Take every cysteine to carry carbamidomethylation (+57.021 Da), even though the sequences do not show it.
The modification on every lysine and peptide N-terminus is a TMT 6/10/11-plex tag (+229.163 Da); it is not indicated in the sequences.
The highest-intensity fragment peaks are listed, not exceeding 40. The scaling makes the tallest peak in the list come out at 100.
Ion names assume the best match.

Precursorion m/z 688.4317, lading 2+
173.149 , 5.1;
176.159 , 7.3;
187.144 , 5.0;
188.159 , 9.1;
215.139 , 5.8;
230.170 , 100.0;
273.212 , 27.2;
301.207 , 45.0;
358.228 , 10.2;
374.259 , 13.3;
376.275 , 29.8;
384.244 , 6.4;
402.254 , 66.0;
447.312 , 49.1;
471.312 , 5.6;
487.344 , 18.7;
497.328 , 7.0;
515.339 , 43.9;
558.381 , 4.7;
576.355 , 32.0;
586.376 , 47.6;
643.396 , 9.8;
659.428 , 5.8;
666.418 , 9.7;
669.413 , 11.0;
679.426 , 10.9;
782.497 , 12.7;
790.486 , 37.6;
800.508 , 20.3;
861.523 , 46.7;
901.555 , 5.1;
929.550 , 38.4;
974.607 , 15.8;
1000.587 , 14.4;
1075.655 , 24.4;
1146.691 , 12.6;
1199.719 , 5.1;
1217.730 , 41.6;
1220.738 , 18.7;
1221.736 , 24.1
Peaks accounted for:
- 376.275: y1 +K
- 447.312: y2 +A
- 576.355: y3 +E
- 790.486: y5 +TL
- 861.523: y6 +A
- 974.607: y7 +I
- 1075.655: y8 +T
- 301.207: b1 +A
- 402.254: b2 +T
- 515.339: b3 +I
- 586.376: b4 +A
- 800.508: b6 +TL
- 929.550: b7 +E
- 1000.587: b8 +A
- 384.244: b2-H2O
- 497.328: b3-H2O
- 669.413: b5-H2O
- 782.497: b6-H2O
- 273.212: a1
- 374.259: a2
- 487.344: a3
- 558.381: a4
- 901.555: a7
- 679.426: prec-H2O^2+
- 187.144: internal TI-CO
- 215.139: internal TI
- 230.170: cleaved tag
Candidate: ATIATLEAK
P(correct): 99%
Lower-ranked matches: n/a
Modifications: only the fixed ones; Calculated monoisotopic mass: 1374.8488 Da; Share of listed intensity explained: 82%; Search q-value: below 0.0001; Measured neutral mass: 1374.849 Da

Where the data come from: The biological material was derived from Drosophila melanogaster. The sample: material: embryos; time: 18-24 h after egg laying; extract: anti-HA immunoprecipitation; mixed conditions: BRWD3-HA IP and Oregon-R control IP, 3 replicates each. Cleavage enzyme: trypsin. Mass spectrometer: Orbitrap Fusion. Fragmentation method: HCD.